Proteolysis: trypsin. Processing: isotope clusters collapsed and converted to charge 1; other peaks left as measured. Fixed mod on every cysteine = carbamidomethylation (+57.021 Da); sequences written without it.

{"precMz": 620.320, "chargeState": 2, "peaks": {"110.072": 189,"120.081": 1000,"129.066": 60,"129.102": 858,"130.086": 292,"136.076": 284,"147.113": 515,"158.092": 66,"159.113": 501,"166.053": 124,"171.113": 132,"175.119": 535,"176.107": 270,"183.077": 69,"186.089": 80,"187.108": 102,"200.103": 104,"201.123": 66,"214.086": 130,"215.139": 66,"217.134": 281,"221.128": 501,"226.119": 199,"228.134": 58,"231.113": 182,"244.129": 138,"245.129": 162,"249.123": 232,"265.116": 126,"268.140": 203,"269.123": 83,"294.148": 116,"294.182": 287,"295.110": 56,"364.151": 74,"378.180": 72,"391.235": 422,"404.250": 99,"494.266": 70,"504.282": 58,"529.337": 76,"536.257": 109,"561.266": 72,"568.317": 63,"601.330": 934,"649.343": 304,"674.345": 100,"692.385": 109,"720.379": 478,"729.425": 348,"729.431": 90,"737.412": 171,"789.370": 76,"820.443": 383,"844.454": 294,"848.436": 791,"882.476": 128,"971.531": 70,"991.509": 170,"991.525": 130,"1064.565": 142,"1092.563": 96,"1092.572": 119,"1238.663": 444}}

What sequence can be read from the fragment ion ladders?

From precursor m/z 620.320 and charge 2+, the neutral mass comes to 1238.625 Da.

y series (read from the C-terminus; start 19.018, water plus a proton):
y1 175.119: +156.101 = R
y ion 504.282: +329.163 = residues left unassigned
y ion 601.330: +97.048 = P
y ion 729.425: +128.095 = K
y ion 844.454: +115.029 = D
y ion 991.525: +147.071 = F
y ion 1092.572: +101.047 = T
Final y -> MH+: 147.06 = F

Combined: FTFDKP(329.163 Da)R. These steps give only the mass of each gap.

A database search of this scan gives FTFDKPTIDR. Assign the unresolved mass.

329.163: TID, 329.159 by calculation
Whole peptide: calculated 1238.630 Da, measured 1238.625.

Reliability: high, 99%
Annotation: 120.081 is imm(F); 158.092 is y1-17; 175.119 is y1; 221.128 is a2; 231.113 is b2-18; 249.123 is b2; 364.151 is internal-TFD; 378.180 is b3-18; 504.282 is y4; 601.330 is y5; 729.425 is y6; 844.454 is y7; 991.525 is y8; 1092.572 is y9